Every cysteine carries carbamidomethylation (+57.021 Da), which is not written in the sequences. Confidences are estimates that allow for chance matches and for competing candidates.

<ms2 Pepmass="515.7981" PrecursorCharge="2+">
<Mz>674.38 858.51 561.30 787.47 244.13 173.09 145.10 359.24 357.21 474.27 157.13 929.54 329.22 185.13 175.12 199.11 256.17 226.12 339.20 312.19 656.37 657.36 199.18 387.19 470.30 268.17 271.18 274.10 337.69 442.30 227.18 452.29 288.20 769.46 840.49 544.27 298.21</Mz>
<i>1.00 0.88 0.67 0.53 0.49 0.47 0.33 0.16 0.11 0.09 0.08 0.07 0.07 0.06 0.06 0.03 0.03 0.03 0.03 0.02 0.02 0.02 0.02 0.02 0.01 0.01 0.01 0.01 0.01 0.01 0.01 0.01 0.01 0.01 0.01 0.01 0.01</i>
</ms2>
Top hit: TAALLSDALR (99%)
Mods: none | Share of listed intensity explained: 98% | Bonds covered: 9 of 9 | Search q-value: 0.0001 | Protein match: Tropomodulin-1 isoform X1 (LOC113500422, A0A7E5W8N8) | Residues: 293-302 | Taxon: Trichoplusia ni | Measured neutral mass: 1029.582 Da
Peak annotations: 674.38: y6 | 858.51: y8 | 561.30: y5 | 787.47: y7 | 244.13: b3 | 173.09: b2 | 145.10: a2 | 359.24: y3 | 357.21: b4 | 474.27: y4 | 157.13: AL-CO internal | 929.54: y9 | 329.22: a4 | 185.13: AL internal | 175.12: y1 | 256.17: AAL internal | 226.12: b3-H2O | 339.20: b4-H2O | 656.37: y6-H2O | 199.18: LL-CO internal | 387.19: LSDA internal | 470.30: b5 | 271.18: y2-NH3 | 274.10: SDA internal | 337.69: y6^2+ | 442.30: a5 | 227.18: LL internal | 452.29: b5-H2O | 288.20: y2 | 769.46: y7-H2O | 840.49: y8-H2O | 544.27: y5-NH3 | 298.21: ALL internal

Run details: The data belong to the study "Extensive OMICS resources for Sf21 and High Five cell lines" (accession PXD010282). Organisms in this study: Spodoptera frugiperda and Trichoplusia ni. Sample conditions: strain: High Five; material: cells; extract: tryptic peptides, high pH reversed-phase prefractionated; method: MaxQuant Andromeda peak list, HCD FTMS. Enzymatic digestion was performed using trypsin. The peak lists were processed by MaxQuant, which moves fragments of known charge to their 1+ m/z.